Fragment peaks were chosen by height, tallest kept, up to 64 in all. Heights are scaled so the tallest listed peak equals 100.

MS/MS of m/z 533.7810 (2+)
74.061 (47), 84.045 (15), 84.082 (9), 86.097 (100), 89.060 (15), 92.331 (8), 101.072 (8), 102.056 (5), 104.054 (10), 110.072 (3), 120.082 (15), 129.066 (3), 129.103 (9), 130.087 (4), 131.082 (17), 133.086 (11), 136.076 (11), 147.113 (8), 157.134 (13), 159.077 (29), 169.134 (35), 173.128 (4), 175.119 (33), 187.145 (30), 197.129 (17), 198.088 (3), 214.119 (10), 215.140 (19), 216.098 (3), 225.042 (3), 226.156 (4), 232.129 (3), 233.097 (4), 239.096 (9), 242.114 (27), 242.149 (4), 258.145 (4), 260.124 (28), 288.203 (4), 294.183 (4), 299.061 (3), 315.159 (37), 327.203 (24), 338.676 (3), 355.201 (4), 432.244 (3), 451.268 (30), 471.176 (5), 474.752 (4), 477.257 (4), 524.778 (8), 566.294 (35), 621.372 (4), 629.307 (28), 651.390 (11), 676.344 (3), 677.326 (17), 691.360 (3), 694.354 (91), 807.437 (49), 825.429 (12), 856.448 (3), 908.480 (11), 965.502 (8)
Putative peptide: TGTIQDYIR
Estimated confidence: 99%
Modified residues: none | Share of listed intensity explained: 66% | Cleavages seen: 8 of 8 | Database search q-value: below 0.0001 | Observed mass: 1065.547 Da
Assigned peaks: 86.097: Imm-L/I | 694.354: y5 | 807.437: y6 | 74.061: a1 | 566.294: y4 | 175.119: y1 | 451.268: y3 | 187.145: TI-CO internal | 159.077: b2 | 260.124: b3 | 242.114: b3-H2O | 215.140: TI internal | 197.129: TI-H2O internal | 131.082: a2 | 677.326: y5-NH3 | 84.045: Imm-Q-NH3 | 908.480: y7 | 136.076: Imm-Y | 524.778: p-H2O^2 | 101.072: Imm-Q | 965.502: y8 | 355.201: b4-H2O | 288.203: y2 | 242.149: IQ internal | 232.129: a3 | 338.676: y5-H2O^2 | 676.344: y5-H2O

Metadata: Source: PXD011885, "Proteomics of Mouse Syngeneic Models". Taxon: Mus musculus. Conditions of this sample: strain: EL4; tumor type: T cell lymphoma; extract: membrane-enriched fraction. The protease used was trypsin. Instrument used: Q Exactive. Fragmentation used: HCD.